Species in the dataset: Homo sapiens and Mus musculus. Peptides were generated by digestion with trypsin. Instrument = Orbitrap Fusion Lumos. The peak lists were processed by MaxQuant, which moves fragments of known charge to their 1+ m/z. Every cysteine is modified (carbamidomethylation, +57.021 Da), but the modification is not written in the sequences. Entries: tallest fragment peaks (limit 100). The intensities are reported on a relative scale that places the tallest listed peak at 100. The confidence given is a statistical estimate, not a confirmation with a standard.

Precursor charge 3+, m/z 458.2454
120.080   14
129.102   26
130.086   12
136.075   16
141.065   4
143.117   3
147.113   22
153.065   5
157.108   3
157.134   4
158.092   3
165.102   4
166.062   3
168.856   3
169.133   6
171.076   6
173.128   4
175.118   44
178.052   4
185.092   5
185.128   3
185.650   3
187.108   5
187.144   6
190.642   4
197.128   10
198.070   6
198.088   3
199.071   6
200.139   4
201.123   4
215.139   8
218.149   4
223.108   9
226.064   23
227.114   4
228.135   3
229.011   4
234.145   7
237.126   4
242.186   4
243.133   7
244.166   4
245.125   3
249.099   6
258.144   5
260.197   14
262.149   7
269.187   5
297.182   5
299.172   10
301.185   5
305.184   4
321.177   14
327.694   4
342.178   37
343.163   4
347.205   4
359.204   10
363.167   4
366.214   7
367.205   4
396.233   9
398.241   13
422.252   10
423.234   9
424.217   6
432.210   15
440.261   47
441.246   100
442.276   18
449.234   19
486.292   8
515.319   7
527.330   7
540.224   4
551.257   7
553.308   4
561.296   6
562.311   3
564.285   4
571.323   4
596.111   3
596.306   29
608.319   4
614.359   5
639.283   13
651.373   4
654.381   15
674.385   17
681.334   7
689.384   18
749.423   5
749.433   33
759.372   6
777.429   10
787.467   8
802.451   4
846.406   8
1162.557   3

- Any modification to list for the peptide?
  The answer is no.

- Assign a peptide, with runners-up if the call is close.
  1. RKLESYFQSSK | very high

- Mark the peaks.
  [(120.080, "F immonium"), (129.102, "y1-H2O"), (130.086, "y1-NH3"), (136.075, "Y immonium"), (147.113, "y1"), (190.642, "b3-H2O(2+)"), (234.145, "y2"), (299.172, "b5-NH3(2+)"), (321.177, "y3"), (363.167, "int FQS"), (432.210, "y4-NH3"), (449.234, "y4"), (527.330, "b4"), (561.296, "b9-H2O(2+)"), (596.306, "y5"), (614.359, "b5"), (749.433, "a6"), (759.372, "y6"), (777.429, "b6"), (846.406, "y7")]

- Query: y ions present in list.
  y1, y2, y3, y4, y5, y6 and y7.